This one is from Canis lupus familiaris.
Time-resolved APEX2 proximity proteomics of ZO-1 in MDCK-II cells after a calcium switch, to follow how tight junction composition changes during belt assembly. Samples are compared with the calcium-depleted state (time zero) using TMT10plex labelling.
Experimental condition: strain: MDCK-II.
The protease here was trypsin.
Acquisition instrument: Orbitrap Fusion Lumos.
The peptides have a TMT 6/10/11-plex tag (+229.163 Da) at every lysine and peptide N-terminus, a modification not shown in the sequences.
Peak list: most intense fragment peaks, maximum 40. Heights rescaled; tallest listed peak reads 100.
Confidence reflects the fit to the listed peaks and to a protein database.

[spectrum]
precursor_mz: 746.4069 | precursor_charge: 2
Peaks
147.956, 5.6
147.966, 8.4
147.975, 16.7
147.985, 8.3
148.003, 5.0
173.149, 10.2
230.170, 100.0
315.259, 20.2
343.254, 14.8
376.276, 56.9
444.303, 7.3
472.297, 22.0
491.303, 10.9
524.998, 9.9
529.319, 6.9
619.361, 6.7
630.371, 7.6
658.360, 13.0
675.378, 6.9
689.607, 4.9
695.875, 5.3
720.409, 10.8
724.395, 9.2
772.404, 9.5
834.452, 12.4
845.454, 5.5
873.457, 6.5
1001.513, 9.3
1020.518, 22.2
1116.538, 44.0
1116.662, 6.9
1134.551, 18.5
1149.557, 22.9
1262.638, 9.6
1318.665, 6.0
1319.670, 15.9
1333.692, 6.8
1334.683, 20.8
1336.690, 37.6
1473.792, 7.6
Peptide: LEGENTQDK (confidence 99%)
PTMs: only the fixed ones
Chemical formula: C57[13C]8H108N14[15N]2O23
Mass error: +0.7 ppm
Share of listed intensity explained: 65%
Bond coverage: 8 of 8
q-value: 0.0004
Precursor neutral mass: 1490.799 Da
What each peak is: 230.17 -> cleaved tag, 376.28 -> y1+, 1116.54 -> b8+, 1149.56 -> y8+, 1020.52 -> y7+, 472.30 -> b2+, 315.26 -> a1+, 343.25 -> b1+, 658.36 -> b4+, 834.45 -> y5+, 491.30 -> y2+, 720.41 -> y4+, 772.40 -> b5+, 1001.51 -> b7+, 630.37 -> a4+, 444.30 -> a2+, 529.32 -> b3+, 619.36 -> y3+, 873.46 -> b6+, 845.45 -> a6+